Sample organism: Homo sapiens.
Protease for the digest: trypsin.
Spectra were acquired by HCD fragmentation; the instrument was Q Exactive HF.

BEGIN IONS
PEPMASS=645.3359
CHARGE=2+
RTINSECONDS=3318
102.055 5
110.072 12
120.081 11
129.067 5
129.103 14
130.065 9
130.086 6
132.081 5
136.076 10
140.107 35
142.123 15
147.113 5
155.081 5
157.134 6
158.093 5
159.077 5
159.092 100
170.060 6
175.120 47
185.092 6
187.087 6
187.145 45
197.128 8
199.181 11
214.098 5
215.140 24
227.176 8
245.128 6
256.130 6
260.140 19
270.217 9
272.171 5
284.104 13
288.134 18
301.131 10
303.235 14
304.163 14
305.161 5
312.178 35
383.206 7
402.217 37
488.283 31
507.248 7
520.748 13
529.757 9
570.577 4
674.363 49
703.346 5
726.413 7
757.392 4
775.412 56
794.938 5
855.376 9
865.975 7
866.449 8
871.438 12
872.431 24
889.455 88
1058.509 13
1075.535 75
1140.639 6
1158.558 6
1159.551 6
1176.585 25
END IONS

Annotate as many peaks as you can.
159.092 is W immonium | 889.455 is y6 | 1075.535 is y7 | 775.412 is y5 | 674.363 is y4 | 175.120 is y1 | 187.145 is a2 | 488.283 is y3 | 1176.585 is y8 | 872.431 is y6-NH3 | 215.140 is b2 | 260.140 is int TW-CO | 288.134 is int TW | 304.163 is y2 | 1058.509 is y7-NH3 | 871.438 is y6-H2O | 301.131 is int WN | 529.757 is y7-NH3 2+ | 197.128 is b2-H2O | 383.206 is b3-H2O | 1159.551 is y8-NH3 | 158.093 is y1-NH3 | 102.055 is E immonium

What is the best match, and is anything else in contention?
ITWNTWK[+56.0262]ER
Estimated confidence: 0.90
Next best: n/a

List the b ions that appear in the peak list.
b2.

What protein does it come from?
NIF3-like protein 1 (NIF3L1, Q9GZT8), residues 103 to 111.

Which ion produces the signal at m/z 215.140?
The ion observed at m/z 215.140 is b2. It represents the first 2 residues (IT), charge 1+.

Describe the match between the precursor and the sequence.
Calc. m/z 645.3355, error +0.6 ppm.